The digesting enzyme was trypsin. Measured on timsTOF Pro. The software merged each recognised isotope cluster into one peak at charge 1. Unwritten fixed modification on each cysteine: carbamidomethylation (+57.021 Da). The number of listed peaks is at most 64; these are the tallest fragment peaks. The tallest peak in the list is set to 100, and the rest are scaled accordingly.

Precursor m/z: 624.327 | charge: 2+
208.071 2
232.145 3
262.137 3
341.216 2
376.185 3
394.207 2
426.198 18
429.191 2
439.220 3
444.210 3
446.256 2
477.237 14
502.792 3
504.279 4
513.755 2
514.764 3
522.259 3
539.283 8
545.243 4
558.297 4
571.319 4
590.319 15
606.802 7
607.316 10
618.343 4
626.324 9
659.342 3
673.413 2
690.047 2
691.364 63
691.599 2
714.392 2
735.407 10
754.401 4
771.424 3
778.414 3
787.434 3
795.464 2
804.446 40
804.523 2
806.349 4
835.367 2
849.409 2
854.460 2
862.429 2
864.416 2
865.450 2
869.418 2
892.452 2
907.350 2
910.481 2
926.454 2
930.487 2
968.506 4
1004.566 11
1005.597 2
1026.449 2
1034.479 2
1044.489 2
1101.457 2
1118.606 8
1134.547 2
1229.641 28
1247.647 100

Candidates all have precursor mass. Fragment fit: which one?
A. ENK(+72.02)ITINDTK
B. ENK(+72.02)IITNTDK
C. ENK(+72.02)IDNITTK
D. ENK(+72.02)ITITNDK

D, ENK(+72.02)ITITNDK. b and y ions with a match: 9 for A, 9 for B, 6 for C and 11 for D.

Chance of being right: 90%
What each peak is: 1247.647: p; 691.364: y6; 804.446: y7; 426.198: b3-H2O; 590.319: y5; 477.237: y4; 1004.566: y8; 539.283: b4-H2O; 1118.606: y9; 754.401: b6-NH3; 968.506: b8-H2O; 376.185: y3; 502.792: y8 2+; 444.210: b3; 771.424: b6; 262.137: y2; 787.434: y7-NH3; 394.207: y7-NH3 2+; 854.460: b7-H2O